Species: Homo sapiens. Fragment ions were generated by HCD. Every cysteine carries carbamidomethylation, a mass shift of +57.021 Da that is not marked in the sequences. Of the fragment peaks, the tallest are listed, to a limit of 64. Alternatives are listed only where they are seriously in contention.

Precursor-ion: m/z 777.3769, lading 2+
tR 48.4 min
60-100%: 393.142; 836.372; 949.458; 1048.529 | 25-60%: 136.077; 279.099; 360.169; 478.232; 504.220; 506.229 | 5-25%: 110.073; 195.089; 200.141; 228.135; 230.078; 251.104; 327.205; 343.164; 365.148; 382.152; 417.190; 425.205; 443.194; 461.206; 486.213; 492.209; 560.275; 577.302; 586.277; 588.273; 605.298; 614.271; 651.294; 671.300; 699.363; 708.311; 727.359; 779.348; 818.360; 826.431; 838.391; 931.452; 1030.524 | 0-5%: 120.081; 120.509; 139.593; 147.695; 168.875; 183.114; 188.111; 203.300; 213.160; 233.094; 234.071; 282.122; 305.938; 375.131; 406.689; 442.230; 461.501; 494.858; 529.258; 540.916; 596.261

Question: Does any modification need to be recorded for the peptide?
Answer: No modifications to list.

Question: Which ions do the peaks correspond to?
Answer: 360.17: y(3), 417.19: y(4), 504.22: y(5), 651.29: y(6), 708.31: y(7), 779.35: y(8), 836.37: y(9), 949.46: y(10), 1048.53: y(11), 279.10: b(2), 393.14: b(3), 506.23: b(4), 605.30: b(5), 486.21: y(5)-H2O, 818.36: y(9)-H2O, 931.45: y(10)-H2O, 1030.52: y(11)-H2O, 375.13: b(3)-H2O, 588.27: b(5)-NH3, 251.10: a(2), 365.15: a(3), 478.23: a(4), 577.30: a(5), 195.09: internal GH, 200.14: internal NI-CO, 213.16: internal IV, 228.14: internal NI, 230.08: internal DN, 282.12: internal SGH, 327.21: internal NIV, 343.16: internal DNI, 442.23: internal DNIV, 110.07: imm(H), 120.08: imm(F), 136.08: imm(Y)

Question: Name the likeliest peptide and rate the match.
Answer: YDNIVIGAGFSGHGF
Posterior probability: 99%

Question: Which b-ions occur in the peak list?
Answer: b2, b3, b4 and b5.

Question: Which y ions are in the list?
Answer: y3, y4, y5, y6, y7, y8, y9, y10 and y11.